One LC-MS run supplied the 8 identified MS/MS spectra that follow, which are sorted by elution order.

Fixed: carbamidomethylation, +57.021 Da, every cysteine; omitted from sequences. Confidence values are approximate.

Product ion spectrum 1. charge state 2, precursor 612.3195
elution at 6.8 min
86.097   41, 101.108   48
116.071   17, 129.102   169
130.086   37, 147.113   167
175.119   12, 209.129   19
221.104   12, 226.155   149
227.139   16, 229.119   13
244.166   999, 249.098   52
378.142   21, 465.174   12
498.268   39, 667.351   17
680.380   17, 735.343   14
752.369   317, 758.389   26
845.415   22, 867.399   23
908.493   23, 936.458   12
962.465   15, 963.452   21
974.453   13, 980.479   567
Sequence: LDGPQRPTDPK (0.90)
Precursor mass error: -5.0 ppm | Source protein: Adventurous gliding motility protein CglB (cglB, Q1D7V5) | Species: Myxococcus xanthus
What each peak is: 244.166 -> y2, 980.479 -> b9, 129.102 -> y1-18, 147.113 -> y1, 226.155 -> y2-18, 101.108 -> imm. K, 86.097 -> imm. L/I, 498.268 -> y9^2+, 130.086 -> y1-17, 963.452 -> b9-17, 667.351 -> b6, 227.139 -> y2-17, 962.465 -> b9-18, 229.119 -> b2

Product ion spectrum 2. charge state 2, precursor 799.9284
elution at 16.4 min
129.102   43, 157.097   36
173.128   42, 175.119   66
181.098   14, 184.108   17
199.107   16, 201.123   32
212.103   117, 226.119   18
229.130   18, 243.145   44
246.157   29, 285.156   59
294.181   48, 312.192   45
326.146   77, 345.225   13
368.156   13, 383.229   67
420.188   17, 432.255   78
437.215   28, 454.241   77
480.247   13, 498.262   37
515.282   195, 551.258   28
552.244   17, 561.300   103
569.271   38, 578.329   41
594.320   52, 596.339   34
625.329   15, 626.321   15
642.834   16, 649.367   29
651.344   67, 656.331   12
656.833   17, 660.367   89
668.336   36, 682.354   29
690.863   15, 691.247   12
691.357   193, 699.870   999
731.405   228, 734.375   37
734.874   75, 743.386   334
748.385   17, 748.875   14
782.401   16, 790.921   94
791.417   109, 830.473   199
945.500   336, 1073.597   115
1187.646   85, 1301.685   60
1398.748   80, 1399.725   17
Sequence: ISPNNKDVAVESVAR (0.99)
Precursor mass error: -0.1 ppm | Source protein: Transporter, MotA/TolQ/ExbB proton channel family (MXAN_1448, Q1DCB8) | Species: Myxococcus xanthus
What each peak is: 699.870 -> y13^2+, 945.500 -> y9, 743.386 -> y14^2+, 731.405 -> y7, 830.473 -> y8, 691.357 -> y13-17^2+, 212.103 -> internal-PN, 1073.597 -> y10, 791.417 -> precursor-17^2+, 561.300 -> y5, 790.921 -> precursor-18^2+, 660.367 -> y6, 1187.646 -> y11, 432.255 -> y4, 326.146 -> internal-PNN, 454.241 -> internal-PNNK, 734.874 -> y14-17^2+, 651.344 -> y12^2+, 175.119 -> y1, 1301.685 -> y12, 594.320 -> y11^2+, 243.145 -> internal-NK, 173.128 -> a2, 569.271 -> internal-PNNKD, 734.375 -> y14-18^2+, 668.336 -> internal-PNNKDV, 201.123 -> b2, 246.157 -> y2, 229.130 -> y2-17, 184.108 -> internal-PN-28, 642.834 -> y12-17^2+, 690.863 -> y13-18^2+, 345.225 -> y3

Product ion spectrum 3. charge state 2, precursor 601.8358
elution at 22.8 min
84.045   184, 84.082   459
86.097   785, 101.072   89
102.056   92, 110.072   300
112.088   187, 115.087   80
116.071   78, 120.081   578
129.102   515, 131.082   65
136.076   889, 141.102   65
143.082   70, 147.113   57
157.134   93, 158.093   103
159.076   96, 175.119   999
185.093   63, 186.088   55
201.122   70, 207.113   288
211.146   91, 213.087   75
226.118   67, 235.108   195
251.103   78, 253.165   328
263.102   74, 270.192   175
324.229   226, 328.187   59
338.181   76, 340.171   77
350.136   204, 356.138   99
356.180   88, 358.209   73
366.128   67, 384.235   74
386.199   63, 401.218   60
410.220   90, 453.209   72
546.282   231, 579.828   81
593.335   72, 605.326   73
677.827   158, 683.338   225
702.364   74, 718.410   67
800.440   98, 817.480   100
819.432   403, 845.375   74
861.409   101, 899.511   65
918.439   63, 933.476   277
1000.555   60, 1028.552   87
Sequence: LRNPATFVER (0.99)
Precursor mass error: +0.2 ppm | Source protein: Serine/threonine protein kinase (MXAN_7371, Q1CVU5) | Species: Myxococcus xanthus
What each peak is: 175.119 -> y1, 86.097 -> imm. L/I, 120.081 -> imm. F, 819.432 -> y7, 253.165 -> b2-17, 933.476 -> y8, 112.088 -> imm. R-17, 84.045 -> imm. E-18, 270.192 -> b2, 158.093 -> y1-17, 800.440 -> b7, 102.056 -> imm. E, 410.220 -> y7^2+, 1028.552 -> b9, 384.235 -> b3, 899.511 -> b8, 386.199 -> y3-17, 1000.555 -> a9, 401.218 -> y7-18^2+

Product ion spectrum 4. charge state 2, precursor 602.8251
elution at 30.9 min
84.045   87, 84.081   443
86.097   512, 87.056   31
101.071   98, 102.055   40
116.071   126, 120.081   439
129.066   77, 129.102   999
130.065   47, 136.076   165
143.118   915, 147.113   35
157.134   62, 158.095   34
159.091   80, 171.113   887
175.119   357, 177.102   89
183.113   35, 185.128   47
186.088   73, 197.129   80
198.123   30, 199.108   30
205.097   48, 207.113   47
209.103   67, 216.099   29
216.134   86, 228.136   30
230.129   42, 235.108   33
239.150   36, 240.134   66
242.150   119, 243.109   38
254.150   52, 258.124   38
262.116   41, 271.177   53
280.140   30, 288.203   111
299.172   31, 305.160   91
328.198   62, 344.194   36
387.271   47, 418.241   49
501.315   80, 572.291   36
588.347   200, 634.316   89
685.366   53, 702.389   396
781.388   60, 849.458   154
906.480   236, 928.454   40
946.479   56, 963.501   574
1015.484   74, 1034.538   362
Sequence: GLAGGFNSNVIR (0.99)
Precursor mass error: -0.3 ppm | Source protein: ATP synthase gamma chain (atpG, Q1CX34) | Species: Myxococcus xanthus
What each peak is: 143.118 -> a2, 171.113 -> b2, 963.501 -> y9, 86.097 -> imm. L/I, 120.081 -> imm. F, 702.389 -> y6, 1034.538 -> y10, 175.119 -> y1, 906.480 -> y8, 588.347 -> y5, 849.458 -> y7, 242.150 -> b3, 288.203 -> y2, 101.071 -> internal-AG-28, 177.102 -> internal-GF-28, 501.315 -> y4, 129.066 -> internal-AG, 186.088 -> internal-AGG, 157.134 -> internal-LA-28, 946.479 -> y9-17, 685.366 -> y6-17, 271.177 -> y2-17, 205.097 -> internal-GF, 387.271 -> y3, 185.128 -> internal-LA, 262.116 -> internal-FN, 299.172 -> b4, 87.056 -> imm. N

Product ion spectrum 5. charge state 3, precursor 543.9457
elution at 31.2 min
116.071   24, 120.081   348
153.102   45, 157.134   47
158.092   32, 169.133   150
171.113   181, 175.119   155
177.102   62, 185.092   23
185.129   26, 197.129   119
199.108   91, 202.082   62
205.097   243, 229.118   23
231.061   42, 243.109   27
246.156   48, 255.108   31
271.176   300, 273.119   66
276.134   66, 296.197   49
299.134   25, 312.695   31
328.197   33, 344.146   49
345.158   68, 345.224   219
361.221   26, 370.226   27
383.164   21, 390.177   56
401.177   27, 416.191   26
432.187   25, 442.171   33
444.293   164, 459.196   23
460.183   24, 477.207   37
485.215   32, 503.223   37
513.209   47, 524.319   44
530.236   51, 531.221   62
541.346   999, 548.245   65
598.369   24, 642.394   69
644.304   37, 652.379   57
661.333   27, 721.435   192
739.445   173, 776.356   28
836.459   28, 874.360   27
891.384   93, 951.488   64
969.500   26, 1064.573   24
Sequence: FGANSAIDDPTPVVAR (0.99)
Precursor mass error: -0.3 ppm | Source protein: Type IV major pilin protein PilA (pilA, Q59589) | Species: Myxococcus xanthus
What each peak is: 541.346 -> y5, 120.081 -> imm. F, 271.176 -> y5^2+, 205.097 -> b2, 345.224 -> y3, 721.435 -> y7-18, 171.113 -> internal-VA, 739.445 -> y7, 444.293 -> y4, 175.119 -> y1, 169.133 -> internal-PV-28, 197.129 -> internal-PV, 891.384 -> b9, 199.108 -> internal-PT, 642.394 -> y6, 273.119 -> internal-ANS, 276.134 -> b3, 548.245 -> b6, 951.488 -> y9-18, 202.082 -> internal-NS, 531.221 -> b6-17, 177.102 -> a2, 390.177 -> b4, 530.236 -> b6-18, 344.146 -> internal-IDD, 296.197 -> internal-PVV, 246.156 -> y2, 157.134 -> internal-AI-28, 524.319 -> y5-17, 231.061 -> internal-DD, 644.304 -> b7-17, 477.207 -> b5, 328.197 -> y3-17, 158.092 -> y1-17, 255.108 -> internal-ANS-18, 312.695 -> y6-18^2+, 836.459 -> y8-18, 776.356 -> b8, 243.109 -> internal-GAN, 874.360 -> b9-17, 370.226 -> y7^2+, 661.333 -> b7, 969.500 -> y9, 185.129 -> internal-AI, 361.221 -> y7-18^2+, 460.183 -> b5-17, 1064.573 -> y10-18, 229.118 -> internal-ID, 459.196 -> b5-18

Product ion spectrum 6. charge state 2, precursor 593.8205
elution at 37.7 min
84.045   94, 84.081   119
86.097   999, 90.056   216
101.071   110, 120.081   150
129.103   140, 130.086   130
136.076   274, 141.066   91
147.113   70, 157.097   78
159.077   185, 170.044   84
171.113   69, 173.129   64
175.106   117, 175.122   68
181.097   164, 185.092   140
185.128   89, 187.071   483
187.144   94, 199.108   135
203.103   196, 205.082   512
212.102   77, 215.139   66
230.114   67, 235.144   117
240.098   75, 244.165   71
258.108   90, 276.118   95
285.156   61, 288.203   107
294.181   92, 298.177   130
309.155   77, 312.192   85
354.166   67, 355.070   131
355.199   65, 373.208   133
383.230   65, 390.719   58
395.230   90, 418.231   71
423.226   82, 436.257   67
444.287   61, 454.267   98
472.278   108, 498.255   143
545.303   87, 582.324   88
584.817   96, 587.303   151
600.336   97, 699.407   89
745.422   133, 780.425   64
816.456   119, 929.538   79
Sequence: QELASLAGELR (0.90)
Precursor mass error: -7.5 ppm
What each peak is: 86.097 -> imm. L/I, 745.422 -> y7, 816.456 -> y8, 101.071 -> a1, 288.203 -> y2, 584.817 -> precursor-18^2+, 84.045 -> imm. E-18, 258.108 -> b2, 545.303 -> y5, 929.538 -> y9, 240.098 -> b2-18, 230.114 -> a2, 354.166 -> b3-17

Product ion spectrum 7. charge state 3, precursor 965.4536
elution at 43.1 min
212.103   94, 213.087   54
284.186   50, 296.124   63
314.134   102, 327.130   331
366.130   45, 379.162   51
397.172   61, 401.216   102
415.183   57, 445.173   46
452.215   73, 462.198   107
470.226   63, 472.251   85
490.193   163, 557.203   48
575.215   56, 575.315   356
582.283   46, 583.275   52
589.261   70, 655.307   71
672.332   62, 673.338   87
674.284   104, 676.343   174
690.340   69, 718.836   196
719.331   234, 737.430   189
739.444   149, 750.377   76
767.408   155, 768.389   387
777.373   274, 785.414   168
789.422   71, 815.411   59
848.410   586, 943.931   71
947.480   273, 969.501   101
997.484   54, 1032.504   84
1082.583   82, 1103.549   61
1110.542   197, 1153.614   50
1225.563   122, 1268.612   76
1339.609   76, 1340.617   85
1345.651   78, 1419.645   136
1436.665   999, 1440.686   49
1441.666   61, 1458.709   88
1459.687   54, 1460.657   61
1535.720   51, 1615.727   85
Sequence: QGSLTANLPDTTCVPNDYVASDGTLER (0.99)
Precursor mass error: -0.3 ppm | Source protein: Lipoprotein (MXAN_5450, Q1D180) | Species: Myxococcus xanthus
What each peak is: 1436.665 -> y13, 848.410 -> y8, 768.389 -> b8-17, 575.315 -> y5, 327.130 -> internal-PND, 777.373 -> y7, 947.480 -> y9, 719.331 -> y13^2+ isotope, 1110.542 -> y10, 718.836 -> y13^2+, 785.414 -> b8, 490.193 -> internal-PNDY, 767.408 -> b8-18, 1419.645 -> y13-17, 1225.563 -> y11, 462.198 -> internal-TTCV, 674.284 -> internal-PDTTCV, 314.134 -> internal-PDT, 969.501 -> a10, 212.103 -> internal-PN, 1340.617 -> y12 isotope, 1339.609 -> y12, 655.307 -> b7-17, 589.261 -> internal-PNDYV, 690.340 -> y6, 470.226 -> b5-17, 296.124 -> internal-PDT-18, 672.332 -> b7, 1441.666 -> b14-17, 415.183 -> internal-PDTT, 575.215 -> internal-PDTTC, 213.087 -> internal-PD, 997.484 -> b10, 1535.720 -> y14, 1440.686 -> b14-18

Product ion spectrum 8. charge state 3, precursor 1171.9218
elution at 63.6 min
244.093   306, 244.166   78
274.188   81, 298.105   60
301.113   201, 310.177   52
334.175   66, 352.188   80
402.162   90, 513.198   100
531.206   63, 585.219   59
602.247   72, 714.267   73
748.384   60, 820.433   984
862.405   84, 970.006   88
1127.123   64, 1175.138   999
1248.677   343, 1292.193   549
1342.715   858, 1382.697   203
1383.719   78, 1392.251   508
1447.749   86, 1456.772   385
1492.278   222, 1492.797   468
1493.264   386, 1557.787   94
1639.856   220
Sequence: NEGTEAEVTSFPITVALDTRPPNVLPGMSSEVR (0.90)
Precursor mass error: -0.6 ppm | Source protein: Efflux transporter, RND family, MFP subunit (MXAN_4175, Q1D4S3) | Species: Myxococcus xanthus
What each peak is: 1175.138 -> y22^2+, 820.433 -> y15^2+, 1342.715 -> y25^2+, 1292.193 -> y24^2+, 1392.251 -> y26^2+, 1456.772 -> y27^2+, 1248.677 -> y23^2+, 244.093 -> b2, 1492.278 -> y28^2+, 1639.856 -> y15, 1382.697 -> y13, 301.113 -> b3, 513.198 -> b5-18, 402.162 -> b4, 970.006 -> y18^2+, 1447.749 -> y27-18^2+, 862.405 -> y8, 274.188 -> y2, 1383.719 -> y26-17^2+, 714.267 -> b7-17, 602.247 -> b6, 531.206 -> b5, 585.219 -> b6-17

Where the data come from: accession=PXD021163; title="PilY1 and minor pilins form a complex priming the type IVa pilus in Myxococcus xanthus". The specimen is from Myxococcus xanthus DK 1622. Protein cleavage by trypsin. Measurements were performed with Q Exactive as the instrument.